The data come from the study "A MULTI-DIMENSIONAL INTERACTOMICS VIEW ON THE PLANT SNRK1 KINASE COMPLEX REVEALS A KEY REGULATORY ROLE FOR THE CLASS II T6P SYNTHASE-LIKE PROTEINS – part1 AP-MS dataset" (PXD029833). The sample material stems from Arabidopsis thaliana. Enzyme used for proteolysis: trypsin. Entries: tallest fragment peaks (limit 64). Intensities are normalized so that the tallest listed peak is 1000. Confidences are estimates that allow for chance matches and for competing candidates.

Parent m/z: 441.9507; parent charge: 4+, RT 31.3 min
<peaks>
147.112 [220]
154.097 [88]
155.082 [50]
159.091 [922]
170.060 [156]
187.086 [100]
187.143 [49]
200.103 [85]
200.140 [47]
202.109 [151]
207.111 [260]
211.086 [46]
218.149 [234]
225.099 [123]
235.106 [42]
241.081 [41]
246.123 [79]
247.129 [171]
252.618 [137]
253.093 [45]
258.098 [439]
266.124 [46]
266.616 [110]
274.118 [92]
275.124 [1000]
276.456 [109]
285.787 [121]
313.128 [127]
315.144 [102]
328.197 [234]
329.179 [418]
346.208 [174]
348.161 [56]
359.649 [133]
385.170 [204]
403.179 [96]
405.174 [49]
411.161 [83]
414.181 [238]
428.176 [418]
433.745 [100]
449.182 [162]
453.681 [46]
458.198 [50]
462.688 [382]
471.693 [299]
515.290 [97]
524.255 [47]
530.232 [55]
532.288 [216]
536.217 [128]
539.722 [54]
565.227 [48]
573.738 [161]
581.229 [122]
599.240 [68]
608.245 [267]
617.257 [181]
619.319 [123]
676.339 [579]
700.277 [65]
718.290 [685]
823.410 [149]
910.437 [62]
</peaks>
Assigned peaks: {"b2": 275.124, "immonium W": 159.091, "b6": 718.290, "y6": 676.339, "b7^2": 428.176, "y3-NH3": 329.179, "b8-H2O^2": 462.688, "b8^2": 471.693, "b11-H2O^2": 608.245, "internal-SF-CO": 207.111, "y3-H2O": 328.197, "y2": 218.149, "y1": 147.112, "y4": 532.288, "b3-H2O": 385.170, "b11^2": 617.257, "y3": 346.208, "a2": 247.129, "b10^2": 573.738, "y7": 823.410, "b6^2": 359.649, "b9-H2O^2": 536.217, "internal-HS": 225.099, "y5": 619.319, "b7^3": 285.787, "b4^2": 266.616, "internal-WQ": 315.144, "b3": 403.179, "internal-SW": 274.118, "internal-QA": 200.103, "internal-ADHS": 411.161, "internal-SW-CO": 246.123, "b6-H2O": 700.277, "y8": 910.437, "b10-NH3^2": 565.227, "y2-H2O": 200.140, "y9^2": 524.255, "internal-HQ": 266.124, "internal-DH": 253.093, "internal-SF": 235.106}
Peptide: HHQEADHSFGSWQAK (99%)
Modifications: none
Intensity explained: 77%
Cleavages seen: 12 of 14
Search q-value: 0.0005
Measured neutral mass: 1763.774 Da
Termini: one end was not made by the enzyme